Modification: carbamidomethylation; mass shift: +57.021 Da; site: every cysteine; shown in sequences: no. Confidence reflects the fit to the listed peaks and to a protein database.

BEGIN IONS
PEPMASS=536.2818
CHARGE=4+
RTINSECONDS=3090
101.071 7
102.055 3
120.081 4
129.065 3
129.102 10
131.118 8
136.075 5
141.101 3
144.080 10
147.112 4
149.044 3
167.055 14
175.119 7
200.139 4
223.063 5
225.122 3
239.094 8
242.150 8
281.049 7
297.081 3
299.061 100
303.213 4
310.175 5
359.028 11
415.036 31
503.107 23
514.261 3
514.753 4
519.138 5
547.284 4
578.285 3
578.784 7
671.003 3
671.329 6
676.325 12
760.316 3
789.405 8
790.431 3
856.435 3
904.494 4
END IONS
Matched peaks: 101.07 is immonium Q; 102.06 is immonium E; 175.12 is y1; 225.12 is b2-NH3; 242.15 is b2; 303.21 is y2; 514.26 is y8-H2O(2+); 514.75 is y8-NH3(2+); 547.28 is y4; 578.29 is y9-H2O(2+); 578.78 is y9-NH3(2+); 676.33 is y5; 789.41 is y6; 856.44 is b7
Sequences that fit:
1. LQEEKEVLQQQIEDEKR, 0.90
Modified residues: none; Elemental formula: C90H152N26O34; Bonds covered: 7 of 16; Protein match: Uncharacterized protein (AXG93_4751s1330, A0A176VHF4); Protein positions: 612-628; Residues the ladder does not order: L1-Q2, E3-V7, L8-Q11, D14-E15

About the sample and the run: The sample is from Marchantia polymorpha. Sample details: run type: fraction series; material: thallus with rhizoids; pooled conditions: Tak-1, Tak-2, Mpfer-1, Mpmri-1; extract: strong cation exchange fractionation; fraction: SCX fraction 8. Cleavage enzyme: trypsin. MS instrument: Q Exactive Plus | fragmentation: HCD.